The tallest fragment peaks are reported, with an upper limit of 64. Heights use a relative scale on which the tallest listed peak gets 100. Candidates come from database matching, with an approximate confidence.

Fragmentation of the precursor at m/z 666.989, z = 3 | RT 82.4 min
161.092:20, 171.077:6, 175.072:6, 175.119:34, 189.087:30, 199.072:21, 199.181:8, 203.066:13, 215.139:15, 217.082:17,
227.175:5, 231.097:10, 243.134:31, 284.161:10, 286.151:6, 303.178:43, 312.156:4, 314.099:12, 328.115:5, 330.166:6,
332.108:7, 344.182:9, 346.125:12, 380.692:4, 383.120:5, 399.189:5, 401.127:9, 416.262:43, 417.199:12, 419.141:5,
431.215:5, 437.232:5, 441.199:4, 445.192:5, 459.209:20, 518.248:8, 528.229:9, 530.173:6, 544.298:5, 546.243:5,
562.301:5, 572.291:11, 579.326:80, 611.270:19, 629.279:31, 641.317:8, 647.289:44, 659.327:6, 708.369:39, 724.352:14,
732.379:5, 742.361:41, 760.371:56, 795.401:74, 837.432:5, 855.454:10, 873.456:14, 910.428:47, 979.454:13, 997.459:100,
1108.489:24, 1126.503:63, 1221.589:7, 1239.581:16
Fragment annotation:
a2	161.092
b2-H2O	171.077
internal SD-CO	175.072
y1	175.119
b2	189.087
internal DT-H2O	199.072
internal II-CO	199.181
internal SD	203.066
internal EI-CO	215.139
internal DT	217.082
internal II	227.175
internal TE	231.097
internal EI	243.134
b3-H2O	284.161
y2-NH3	286.151
y2	303.178
internal LDT-H2O	312.156
internal ESD-H2O	314.099
internal DTE-H2O	328.115
internal LDT	330.166
internal ESD	332.108
internal TEI	344.182
internal DTE	346.125
b4-H2O	399.189
y3	416.262
b4	417.199
internal ESDS	419.141
internal IESD	445.192
internal LDTE	459.209
b5	518.248
y4-NH3	562.301
y4	579.326
b6-H2O	629.279
b6	647.289
y5	708.369
a7	732.379
b7-H2O	742.361
b7	760.371
y6	795.401
b8-H2O	855.454
b8	873.456
y7	910.428
y8-H2O	979.454
y8	997.459
y9-H2O	1108.489
y9	1126.503
y10	1239.581
Top candidate: TSLDTEIIESDSEYLQR [99%]
Share of listed intensity explained: 90%; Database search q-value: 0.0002; Protein: Uncharacterized protein (WBGene00113968, A0A2A6BKQ8); Neutral mass: 1997.945 Da; Residues whose order the peaks leave open: T1-S2, L3-D4

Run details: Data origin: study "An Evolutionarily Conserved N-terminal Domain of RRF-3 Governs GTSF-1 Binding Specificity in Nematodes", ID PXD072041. Organisms in this study: Caenorhabditis briggsae and Pristionchus pacificus. The sample: material: whole animals (gravid adults); genotype: wild type; treatment: IgG control (rabbit IgG); time: adult; extract: immunoprecipitation. The digestion used trypsin. Instrument: Q Exactive Plus; fragmentation: HCD.